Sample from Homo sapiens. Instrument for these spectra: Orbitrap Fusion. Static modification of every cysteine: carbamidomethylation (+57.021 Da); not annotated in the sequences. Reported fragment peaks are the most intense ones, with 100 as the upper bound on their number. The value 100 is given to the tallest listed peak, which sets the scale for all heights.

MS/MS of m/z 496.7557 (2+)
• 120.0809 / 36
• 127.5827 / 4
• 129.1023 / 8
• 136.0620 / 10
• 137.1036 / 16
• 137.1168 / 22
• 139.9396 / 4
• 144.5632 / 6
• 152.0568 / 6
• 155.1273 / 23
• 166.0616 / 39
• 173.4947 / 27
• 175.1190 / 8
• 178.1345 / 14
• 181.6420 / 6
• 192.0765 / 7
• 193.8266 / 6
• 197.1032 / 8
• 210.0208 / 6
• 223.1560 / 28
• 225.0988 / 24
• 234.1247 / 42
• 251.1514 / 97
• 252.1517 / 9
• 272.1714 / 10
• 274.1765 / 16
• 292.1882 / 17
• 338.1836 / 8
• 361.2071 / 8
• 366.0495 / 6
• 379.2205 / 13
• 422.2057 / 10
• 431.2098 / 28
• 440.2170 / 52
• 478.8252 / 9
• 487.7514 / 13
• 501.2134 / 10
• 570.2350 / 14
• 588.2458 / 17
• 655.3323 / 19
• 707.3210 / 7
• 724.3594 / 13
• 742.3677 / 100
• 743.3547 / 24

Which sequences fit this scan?
#1 LHSFESHK(+8.01)	99%

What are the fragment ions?
- 120.0809: imm. F
- 137.1168: y1-H2O
- 155.1273: y1
- 197.1032: internal HS-CO
- 223.1560: a2
- 225.0988: internal HS
- 234.1247: b4-H2O++
- 251.1514: b2
- 252.1517: b2 iso1
- 274.1765: y2-H2O
- 292.1882: y2
- 338.1836: b3
- 361.2071: y3-H2O
- 379.2205: y3
- 431.2098: y7-H2O++
- 440.2170: y7++
- 487.7514: precursor-H2O++
- 501.2134: internal HSFE
- 655.3323: y5
- 724.3594: y6-H2O
- 742.3677: y6

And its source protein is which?
Histone-binding protein RBBP4 (RBBP4, Q09028), residues 310 to 317.